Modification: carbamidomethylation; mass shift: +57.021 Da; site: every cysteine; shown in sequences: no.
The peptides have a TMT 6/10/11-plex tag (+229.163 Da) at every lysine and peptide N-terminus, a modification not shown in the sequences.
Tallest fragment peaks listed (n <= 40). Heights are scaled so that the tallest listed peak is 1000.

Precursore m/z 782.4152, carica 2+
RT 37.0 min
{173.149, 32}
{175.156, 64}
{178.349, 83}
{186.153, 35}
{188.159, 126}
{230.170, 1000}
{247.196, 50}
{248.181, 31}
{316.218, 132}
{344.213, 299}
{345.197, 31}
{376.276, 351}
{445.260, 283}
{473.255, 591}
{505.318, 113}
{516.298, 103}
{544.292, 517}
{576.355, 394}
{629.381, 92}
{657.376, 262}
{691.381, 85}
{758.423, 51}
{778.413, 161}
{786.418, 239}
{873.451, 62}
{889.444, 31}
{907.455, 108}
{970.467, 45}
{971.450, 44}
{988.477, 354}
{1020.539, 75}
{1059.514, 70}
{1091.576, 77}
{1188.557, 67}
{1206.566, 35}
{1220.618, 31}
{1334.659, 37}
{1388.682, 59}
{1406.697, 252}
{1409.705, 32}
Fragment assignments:
230.170	tag ion
316.218	a1
344.213	b1
376.276	y1
445.260	a2
473.255	b2
505.318	y2
516.298	a3
544.292	b3
576.355	y3
629.381	a4
657.376	b4
691.381	y4
758.423	a5
778.413	y5
786.418	b5
873.451	b6
889.444	y6-H2O
907.455	y6
970.467	b7-H2O
971.450	b7-NH3
988.477	b7
1020.539	y7
1059.514	b8
1091.576	y8
1188.557	b9
1220.618	y9
Candidate sequences:
1. NEALESDAEK | 99%
Theoretical neutral mass: 1562.8194 Da | Share of listed intensity explained: 87% | Cleavages seen: 9 of 9 | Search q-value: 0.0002 | Order not fixed by the main ion series: none

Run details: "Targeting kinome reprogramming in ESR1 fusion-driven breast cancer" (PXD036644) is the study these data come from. Organisms in this study: Homo sapiens and Mus musculus. Recorded for this sample: material: patient-derived xenograft tumor; clinical group: ER-positive breast cancer; fraction: 05. The peptides come from proteins digested with trypsin. Fragment spectra were generated by HCD and measured on LTQ Orbitrap.